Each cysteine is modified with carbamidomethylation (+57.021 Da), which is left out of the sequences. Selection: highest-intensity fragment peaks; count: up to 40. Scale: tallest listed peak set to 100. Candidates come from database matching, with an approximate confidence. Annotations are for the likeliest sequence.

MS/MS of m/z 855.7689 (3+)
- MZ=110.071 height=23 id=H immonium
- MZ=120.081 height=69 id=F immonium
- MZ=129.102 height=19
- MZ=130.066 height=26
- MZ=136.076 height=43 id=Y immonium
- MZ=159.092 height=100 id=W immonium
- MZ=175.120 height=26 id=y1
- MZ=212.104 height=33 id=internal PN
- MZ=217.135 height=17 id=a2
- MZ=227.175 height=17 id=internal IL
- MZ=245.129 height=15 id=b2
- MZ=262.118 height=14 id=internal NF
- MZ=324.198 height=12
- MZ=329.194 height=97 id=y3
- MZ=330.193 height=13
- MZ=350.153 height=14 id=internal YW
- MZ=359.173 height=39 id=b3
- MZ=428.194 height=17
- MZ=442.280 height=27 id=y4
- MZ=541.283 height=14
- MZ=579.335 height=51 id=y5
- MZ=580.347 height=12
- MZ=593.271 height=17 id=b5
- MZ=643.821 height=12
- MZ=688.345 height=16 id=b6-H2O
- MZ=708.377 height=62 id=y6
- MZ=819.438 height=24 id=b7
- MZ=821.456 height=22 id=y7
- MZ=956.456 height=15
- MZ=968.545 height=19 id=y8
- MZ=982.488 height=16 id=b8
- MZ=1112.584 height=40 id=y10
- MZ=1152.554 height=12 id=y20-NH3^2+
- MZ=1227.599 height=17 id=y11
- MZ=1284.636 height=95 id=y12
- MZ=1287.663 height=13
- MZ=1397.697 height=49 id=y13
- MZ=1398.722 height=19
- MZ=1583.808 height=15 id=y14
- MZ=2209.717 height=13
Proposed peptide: FPNFSILYWLGN[Deamidated]GSFIEHLPGR
P(correct): 0.99
Other contenders: none
Modifications: deamidation on N12
Chemical formula: C124H173N29O31
Calculated monoisotopic mass: 2564.2852 Da
Error: -0.1 ppm
Matched intensity: 84%
Cleavages seen: 16 of 21
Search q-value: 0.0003
Source protein: Interleukin-18-binding protein (IL18BP, O95998)
Position in protein: 92-113
Measured neutral mass: 2564.285 Da

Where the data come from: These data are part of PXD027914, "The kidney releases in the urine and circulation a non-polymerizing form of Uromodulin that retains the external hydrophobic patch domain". The sample under study is from Homo sapiens. Experimental condition: material: urine; method: Orbitrap Exploris 480, FAIMS 3 compensation voltages, 180 min gradient. Digestion: trypsin. The spectra were recorded with HCD fragmentation.